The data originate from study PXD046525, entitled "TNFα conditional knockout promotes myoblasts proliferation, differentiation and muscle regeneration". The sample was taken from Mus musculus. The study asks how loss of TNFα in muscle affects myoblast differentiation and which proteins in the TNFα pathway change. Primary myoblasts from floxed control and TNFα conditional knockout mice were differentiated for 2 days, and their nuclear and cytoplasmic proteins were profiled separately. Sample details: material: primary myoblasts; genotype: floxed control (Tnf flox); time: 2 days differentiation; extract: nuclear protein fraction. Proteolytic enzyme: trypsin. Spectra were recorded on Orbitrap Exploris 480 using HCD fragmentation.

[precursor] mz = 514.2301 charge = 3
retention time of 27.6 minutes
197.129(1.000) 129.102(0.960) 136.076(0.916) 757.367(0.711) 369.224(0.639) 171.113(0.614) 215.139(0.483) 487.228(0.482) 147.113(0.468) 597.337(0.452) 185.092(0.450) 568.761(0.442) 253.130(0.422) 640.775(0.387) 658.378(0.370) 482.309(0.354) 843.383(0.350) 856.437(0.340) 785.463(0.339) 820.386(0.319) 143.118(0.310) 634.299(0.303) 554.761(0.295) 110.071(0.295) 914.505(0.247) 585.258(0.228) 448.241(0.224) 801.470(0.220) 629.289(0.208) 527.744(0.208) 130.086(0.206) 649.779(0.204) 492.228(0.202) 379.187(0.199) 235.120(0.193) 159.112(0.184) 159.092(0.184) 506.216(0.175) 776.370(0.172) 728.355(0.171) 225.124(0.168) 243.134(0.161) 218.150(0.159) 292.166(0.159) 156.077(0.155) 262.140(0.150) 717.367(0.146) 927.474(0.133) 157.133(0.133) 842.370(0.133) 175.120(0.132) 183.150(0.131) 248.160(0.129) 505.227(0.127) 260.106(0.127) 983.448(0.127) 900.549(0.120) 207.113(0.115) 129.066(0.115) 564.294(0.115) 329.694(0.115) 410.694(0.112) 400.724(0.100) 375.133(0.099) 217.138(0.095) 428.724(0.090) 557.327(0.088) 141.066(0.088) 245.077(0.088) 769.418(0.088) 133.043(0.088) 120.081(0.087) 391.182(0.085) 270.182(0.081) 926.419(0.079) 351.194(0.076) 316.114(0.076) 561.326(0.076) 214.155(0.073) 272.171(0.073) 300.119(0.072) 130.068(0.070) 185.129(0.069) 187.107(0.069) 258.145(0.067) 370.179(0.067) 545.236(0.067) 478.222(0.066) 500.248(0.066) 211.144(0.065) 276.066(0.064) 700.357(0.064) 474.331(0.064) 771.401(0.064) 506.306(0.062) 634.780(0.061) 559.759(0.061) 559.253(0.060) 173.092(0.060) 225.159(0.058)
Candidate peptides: {"ELEDAYWKDEDK": 0.99}
PTMs: none; Monoisotopic mass: 1539.6729 Da; Error: -2.9 ppm; Bonds covered: 9 of 11; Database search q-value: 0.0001; Species: Mus musculus; Order taken from the database: E1-L2, K8-D9
Annotated peaks: 129.102 (y1-H2O); 136.076 (imm. Y); 215.139 (a2); 147.113 (y1); 640.775 (y10-H2O²⁺); 820.386 (y6); 634.299 (y5); 585.258 (y9²⁺); 527.744 (y8²⁺); 130.086 (y1-NH3); 649.779 (y10²⁺); 492.228 (y7²⁺); 159.092 (imm. W); 225.124 (b2-H2O); 243.134 (b2); 262.140 (y2); 983.448 (y7); 410.694 (y6²⁺); 391.182 (y3); 316.114 (EDA internal); 559.253 (WKDE internal)